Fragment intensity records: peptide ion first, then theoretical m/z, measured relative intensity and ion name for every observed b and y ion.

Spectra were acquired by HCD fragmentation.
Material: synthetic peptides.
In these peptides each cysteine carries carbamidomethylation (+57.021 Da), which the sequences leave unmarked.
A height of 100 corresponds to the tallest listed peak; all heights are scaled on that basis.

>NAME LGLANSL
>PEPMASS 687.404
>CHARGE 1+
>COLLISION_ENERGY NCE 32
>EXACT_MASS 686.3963
[171.1128, 30] <b2>
[219.1339, 41] <y2>
[284.1969, 100] <b3>
[333.1768, 31] <y3>
[355.2340, 27] <b4>
[404.2140, 17] <y4>
[469.2769, 33] <b5>
[556.3090, 29] <b6>

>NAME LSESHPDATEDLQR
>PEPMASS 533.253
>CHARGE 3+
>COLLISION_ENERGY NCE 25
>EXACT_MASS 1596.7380
[175.1190, 1] <y1>
[201.1234, 11] <b2>
[303.1775, 2] <y2>
[381.1931, 1] <y6++>
[416.2616, 4] <y3>
[522.7515, 10] <y9++>
[531.2885, 7] <y4>
[554.2569, 2] <b5>
[591.2809, 3] <y10++>
[634.7969, 8] <y11++>
[660.3311, 5] <y5>
[699.3182, 39] <y12++>
[742.8342, 100] <y13++>
[761.3788, 2] <y6>
[832.4159, 1] <y7>
[837.3737, 1] <b8>
[1044.4956, 6] <y9>

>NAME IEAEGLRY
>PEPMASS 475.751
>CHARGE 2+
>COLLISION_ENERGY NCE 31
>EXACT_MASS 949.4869
[182.0812, 39] <y1>
[243.1339, 47] <b2>
[314.1711, 18] <b3>
[338.1823, 5] <y2>
[419.2087, 2] <y7++>
[451.2664, 2] <y3>
[508.2878, 26] <y4>
[637.3304, 17] <y5>
[708.3675, 100] <y6>
[837.4101, 37] <y7>

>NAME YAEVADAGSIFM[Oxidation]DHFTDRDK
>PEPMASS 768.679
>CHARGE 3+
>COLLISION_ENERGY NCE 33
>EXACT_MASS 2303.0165
[147.1128, 7] <y1>
[235.1077, 100] <b2>
[364.1503, 76] <b3>
[418.2408, 20] <y3>
[459.7250, 4] <y7++>
[463.2187, 9] <b4>
[533.2678, 6] <y4>
[534.2559, 2] <b5>
[590.7562, 2] <y9++>
[634.3155, 15] <y5>
[649.2828, 2] <b6>
[664.2904, 12] <y10++>
[720.3199, 2] <b7>
[720.8325, 5] <y11++>
[764.3484, 12] <y12++>
[781.3839, 19] <y6>
[792.8592, 25] <y13++>
[828.3777, 35] <y14++>
[885.8912, 21] <y15++>
[886.3853, 23] <b16++>
[918.4428, 46] <y7>
[921.4098, 47] <y16++>
[970.9440, 15] <y17++>
[1033.4697, 16] <y8>
[1035.4653, 10] <y18++>
[1070.9839, 2] <y19++>
[1180.5051, 8] <y9>
[1327.5736, 11] <y10>

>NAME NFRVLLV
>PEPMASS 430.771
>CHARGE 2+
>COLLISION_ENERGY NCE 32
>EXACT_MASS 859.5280
[118.0863, 52] <y1>
[231.1703, 23] <y2>
[259.1477, 5] <b4++>
[418.2197, 25] <b3>
[517.2881, 44] <b4>
[599.4239, 9] <y5>
[630.3722, 100] <b5>
[743.4563, 39] <b6>

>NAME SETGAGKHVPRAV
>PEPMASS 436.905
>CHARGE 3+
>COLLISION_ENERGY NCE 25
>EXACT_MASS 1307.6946
[217.0819, 24] <b2>
[318.1296, 2] <b3>
[339.7059, 4] <y6++>
[384.6854, 3] <b8++>
[432.2641, 3] <y8++>
[434.2196, 3] <b9++>
[442.2773, 21] <y4>
[467.7827, 3] <y9++>
[496.2934, 21] <y10++>
[541.3456, 5] <y5>
[546.8173, 100] <y11++>
[611.3386, 5] <y12++>
[678.4045, 5] <y6>

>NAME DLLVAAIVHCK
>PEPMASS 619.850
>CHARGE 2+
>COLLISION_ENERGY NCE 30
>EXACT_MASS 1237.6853
[147.1128, 28] <y1>
[229.1183, 83] <b2>
[307.1435, 14] <y2>
[342.2024, 75] <b3>
[364.1996, 3] <y6++>
[399.7182, 3] <y7++>
[441.2708, 12] <b4>
[444.2024, 28] <y3>
[449.2524, 15] <y8++>
[505.7944, 17] <y9++>
[512.3079, 9] <b5>
[543.2708, 17] <y4>
[583.3450, 4] <b6>
[656.3549, 21] <y5>
[727.3920, 38] <y6>
[798.4291, 100] <y7>
[897.4975, 68] <y8>
[1010.5815, 20] <y9>

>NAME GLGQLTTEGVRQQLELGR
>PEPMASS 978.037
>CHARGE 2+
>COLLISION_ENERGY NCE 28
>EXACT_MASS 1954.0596
[171.1128, 10] <b2>
[175.1190, 34] <y1>
[232.1404, 15] <y2>
[345.2245, 83] <y3>
[356.1928, 17] <b4>
[474.2671, 15] <y4>
[570.3246, 10] <b6>
[578.3333, 93] <y10++>
[587.3511, 12] <y5>
[715.4097, 10] <y6>
[743.9023, 10] <y13++>
[800.4149, 12] <b8>
[805.9285, 7] <b15++>
[843.4683, 20] <y7>
[892.9843, 20] <y16++>
[956.5048, 100] <b10>
[1112.6058, 17] <b11>
[1155.6593, 24] <y10>
[1368.7230, 22] <b13>
[1481.8070, 10] <b14>
[1610.8496, 41] <b15>
[1780.9552, 10] <b17>